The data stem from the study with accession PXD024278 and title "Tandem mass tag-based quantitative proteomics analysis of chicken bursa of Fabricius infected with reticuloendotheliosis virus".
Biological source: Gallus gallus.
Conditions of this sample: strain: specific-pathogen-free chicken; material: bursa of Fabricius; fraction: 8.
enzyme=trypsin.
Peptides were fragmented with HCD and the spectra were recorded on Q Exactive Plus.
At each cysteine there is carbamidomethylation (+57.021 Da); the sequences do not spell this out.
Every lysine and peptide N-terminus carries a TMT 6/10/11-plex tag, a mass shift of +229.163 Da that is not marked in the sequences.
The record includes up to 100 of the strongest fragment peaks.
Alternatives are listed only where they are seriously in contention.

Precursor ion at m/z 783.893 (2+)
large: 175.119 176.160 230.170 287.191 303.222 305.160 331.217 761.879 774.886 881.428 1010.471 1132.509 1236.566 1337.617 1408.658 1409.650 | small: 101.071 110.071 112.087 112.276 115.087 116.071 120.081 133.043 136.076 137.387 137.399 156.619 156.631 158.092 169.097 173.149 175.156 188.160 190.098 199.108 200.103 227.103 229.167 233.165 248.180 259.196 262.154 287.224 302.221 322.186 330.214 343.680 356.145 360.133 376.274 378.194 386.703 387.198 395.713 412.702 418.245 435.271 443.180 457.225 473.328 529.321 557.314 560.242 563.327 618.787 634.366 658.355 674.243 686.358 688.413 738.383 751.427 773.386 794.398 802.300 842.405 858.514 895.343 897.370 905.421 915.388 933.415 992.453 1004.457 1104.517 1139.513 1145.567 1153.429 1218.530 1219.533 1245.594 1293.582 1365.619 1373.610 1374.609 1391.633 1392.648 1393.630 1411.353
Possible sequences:
1. TPEESCAQIFR (prob. 0.99)
Mods: only the fixed ones
Elemental formula: C64[13C]4H108N17[15N]O22S
Calculated mass: 1565.7711 Da
Explained intensity: 64%
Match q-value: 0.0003
Source protein: ATPase family AAA domain containing 2B (ATAD2B, A0A1D5PXZ4)
Protein positions: 790-800
Organism: Gallus gallus
Observed mass: 1565.771 Da
Residues whose order the peaks leave open: none
Peak assignments:
  101.071 immonium Q
  112.087 immonium R-NH3
  120.081 immonium F
  133.043 immonium C(cam)
  158.092 y1-NH3
  175.119 y1
  199.108 internal PE-CO
  200.103 internal AQ
  227.103 internal PE
  230.170 intact tag
  303.222 a1
  305.160 y2-NH3
  322.186 y2
  331.217 b1
  356.145 internal PEE
  360.133 internal CAQ
  418.245 y3-NH3
  435.271 y3
  529.321 a3
  557.314 b3
  563.327 y4
  618.787 y10 2+
  634.366 y5
  658.355 a4
  674.243 internal PEESCA
  686.358 b4
  773.386 b5
  774.886 precursor-H2O 2+
  794.398 y6
  881.428 y7
  905.421 a6
  933.415 b6
  992.453 y8-H2O
  1004.457 b7
  1010.471 y8
  1104.517 a8
  1132.509 b8
  1139.513 y9
  1219.533 y10-NH3
  1236.566 y10
  1245.594 b9